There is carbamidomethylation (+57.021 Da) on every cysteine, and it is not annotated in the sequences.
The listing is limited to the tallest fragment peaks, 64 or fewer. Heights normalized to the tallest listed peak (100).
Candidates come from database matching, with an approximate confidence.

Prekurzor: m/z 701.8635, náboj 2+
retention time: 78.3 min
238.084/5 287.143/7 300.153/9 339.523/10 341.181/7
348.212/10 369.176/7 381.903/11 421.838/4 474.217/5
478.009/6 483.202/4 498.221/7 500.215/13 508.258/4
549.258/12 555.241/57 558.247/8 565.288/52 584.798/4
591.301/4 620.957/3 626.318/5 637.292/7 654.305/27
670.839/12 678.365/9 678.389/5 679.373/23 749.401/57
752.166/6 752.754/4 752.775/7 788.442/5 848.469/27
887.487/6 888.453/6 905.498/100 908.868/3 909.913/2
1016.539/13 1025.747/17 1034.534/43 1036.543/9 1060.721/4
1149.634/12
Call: GFRFGLAVGVHNE [99%]
Modifications: none | Monoisotopic mass: 1401.7153 Da | Error: -2.1 ppm | Matched intensity: 55% | Bond coverage: 6 of 12 | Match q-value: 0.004 | Neutral mass: 1401.712 Da | Termini: one end was not made by the enzyme
Explained peaks:
238.084/5(?) 287.143/7(?) 300.153/9(?) 339.523/10(?) 341.181/7(?)
348.212/10(?) 369.176/7(?) 381.903/11(?) 421.838/4(?) 474.217/5(?)
478.009/6(?) 483.202/4(?) 498.221/7(y4) 500.215/13(?) 508.258/4(b4)
549.258/12(?) 555.241/57(y5) 558.247/8(?) 565.288/52(b5) 584.798/4(?)
591.301/4(y11-NH3^2+) 620.957/3(?) 626.318/5(?) 637.292/7(y6-NH3) 654.305/27(y6)
670.839/12(?) 678.365/9(b6) 678.389/5(?) 679.373/23(?) 749.401/57(b7)
752.166/6(?) 752.754/4(?) 752.775/7(?) 788.442/5(?) 848.469/27(b8)
887.487/6(b9-H2O) 888.453/6(b9-NH3) 905.498/100(b9) 908.868/3(?) 909.913/2(?)
1016.539/13(?) 1025.747/17(?) 1034.534/43(?) 1036.543/9(?) 1060.721/4(?)
1149.634/12(?)

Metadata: Organism: Arabidopsis thaliana. Sample conditions: material: flower buds; treatment: pull-down with RFP-Trap; extract: formaldehyde cross-linked RFP-Trap immunoprecipitate. The digestion used trypsin. Acquisition was done on timsTOF Pro 2.